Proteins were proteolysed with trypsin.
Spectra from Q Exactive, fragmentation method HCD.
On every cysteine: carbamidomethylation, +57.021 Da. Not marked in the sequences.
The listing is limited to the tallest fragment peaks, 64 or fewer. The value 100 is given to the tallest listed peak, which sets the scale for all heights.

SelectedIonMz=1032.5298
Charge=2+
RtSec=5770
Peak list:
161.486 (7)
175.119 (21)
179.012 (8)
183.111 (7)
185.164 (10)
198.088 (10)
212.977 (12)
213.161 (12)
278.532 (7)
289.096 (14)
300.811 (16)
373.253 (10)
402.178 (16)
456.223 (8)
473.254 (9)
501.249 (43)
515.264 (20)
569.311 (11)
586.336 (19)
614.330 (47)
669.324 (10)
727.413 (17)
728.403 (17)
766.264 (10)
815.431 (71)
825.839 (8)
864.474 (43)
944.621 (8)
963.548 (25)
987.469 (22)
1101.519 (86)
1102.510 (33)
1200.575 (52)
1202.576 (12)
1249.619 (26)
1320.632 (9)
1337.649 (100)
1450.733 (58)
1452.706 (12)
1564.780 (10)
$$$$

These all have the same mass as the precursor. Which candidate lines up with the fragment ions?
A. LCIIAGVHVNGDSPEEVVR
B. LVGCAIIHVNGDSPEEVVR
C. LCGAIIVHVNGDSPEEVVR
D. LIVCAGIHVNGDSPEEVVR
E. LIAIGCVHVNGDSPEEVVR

Answer: B
Tally of matched b and y ions: 14 for A, 17 for B, 15 for C, 15 for D and 13 for E.

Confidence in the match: near certain, 99%
Fragment assignments: 175.119 (y1), 185.164 (a2), 213.161 (b2), 289.096 (int GCA), 373.253 (y3), 402.178 (int GCAI), 473.254 (a5), 501.249 (b5), 586.336 (a6), 614.330 (b6), 669.324 (y12++), 727.413 (b7), 728.403 (y6), 815.431 (y7), 864.474 (b8), 963.548 (b9), 987.469 (y9), 1101.519 (y10), 1200.575 (y11), 1249.619 (b12), 1320.632 (y12-NH3), 1337.649 (y12), 1450.733 (y13)